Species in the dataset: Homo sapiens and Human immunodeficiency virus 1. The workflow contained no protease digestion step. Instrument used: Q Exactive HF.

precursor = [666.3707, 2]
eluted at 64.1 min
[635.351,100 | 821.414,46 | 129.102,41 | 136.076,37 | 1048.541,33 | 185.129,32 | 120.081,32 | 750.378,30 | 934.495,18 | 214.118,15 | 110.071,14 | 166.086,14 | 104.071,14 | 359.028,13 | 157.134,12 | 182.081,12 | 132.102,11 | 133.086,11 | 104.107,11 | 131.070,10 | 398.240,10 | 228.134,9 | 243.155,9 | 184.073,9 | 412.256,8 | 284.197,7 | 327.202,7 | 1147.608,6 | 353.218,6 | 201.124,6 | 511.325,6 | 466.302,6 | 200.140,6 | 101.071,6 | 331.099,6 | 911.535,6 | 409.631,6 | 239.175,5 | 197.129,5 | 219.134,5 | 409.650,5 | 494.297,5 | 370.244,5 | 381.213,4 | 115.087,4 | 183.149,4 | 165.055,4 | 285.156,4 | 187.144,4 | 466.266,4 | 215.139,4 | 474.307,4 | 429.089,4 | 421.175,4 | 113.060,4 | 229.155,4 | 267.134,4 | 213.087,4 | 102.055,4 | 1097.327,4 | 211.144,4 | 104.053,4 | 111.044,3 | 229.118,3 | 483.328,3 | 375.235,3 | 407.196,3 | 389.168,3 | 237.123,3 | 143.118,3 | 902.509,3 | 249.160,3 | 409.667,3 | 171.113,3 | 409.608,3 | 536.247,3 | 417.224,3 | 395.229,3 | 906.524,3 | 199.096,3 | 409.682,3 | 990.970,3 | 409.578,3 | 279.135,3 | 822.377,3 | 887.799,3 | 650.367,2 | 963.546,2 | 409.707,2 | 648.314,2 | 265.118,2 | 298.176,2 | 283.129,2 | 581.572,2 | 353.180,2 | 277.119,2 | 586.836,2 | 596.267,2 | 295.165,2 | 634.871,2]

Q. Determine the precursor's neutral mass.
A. In daltons, 1330.727, from (m/z − 1.00728) × 2.

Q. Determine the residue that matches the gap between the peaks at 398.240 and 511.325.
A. With a residue mass of 113.084, leucine or isoleucine (L/I) matches the gap of 113.085.

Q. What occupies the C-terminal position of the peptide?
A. L/I = leucine or isoleucine.

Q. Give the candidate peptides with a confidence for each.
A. LAVNLADPYRSL
How sure: 99%

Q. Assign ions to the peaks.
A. 132.102 (y1); 136.076 (imm. Y); 143.118 (internal-AV-CO); 157.134 (a2); 171.113 (internal-AV); 185.129 (b2); 200.140 (internal-NL-CO); 201.124 (y2-H2O); 213.087 (internal-DP); 214.118 (internal-VN); 219.134 (y2); 228.134 (internal-NL); 284.197 (b3); 285.156 (internal-AVN); 327.202 (internal-VNL); 370.244 (a4); 375.235 (y3); 381.213 (b4-NH3); 398.240 (b4); 417.224 (internal-PYR); 483.328 (a5); 494.297 (b5-NH3); 511.325 (b5); 635.351 (y5); 750.378 (y6); 821.414 (y7); 934.495 (y8); 1048.541 (y9); 1147.608 (y10)

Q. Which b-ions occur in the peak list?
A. b2, b3, b4 and b5.

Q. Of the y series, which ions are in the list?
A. y1, y2, y3, y5, y6, y7, y8, y9 and y10.

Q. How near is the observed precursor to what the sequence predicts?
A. That is an error of +1.8 ppm, since the calculated m/z is 666.3695.

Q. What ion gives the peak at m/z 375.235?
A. mz=375.235; ion=y3; description=the last 3 residues (RSL), charge 1+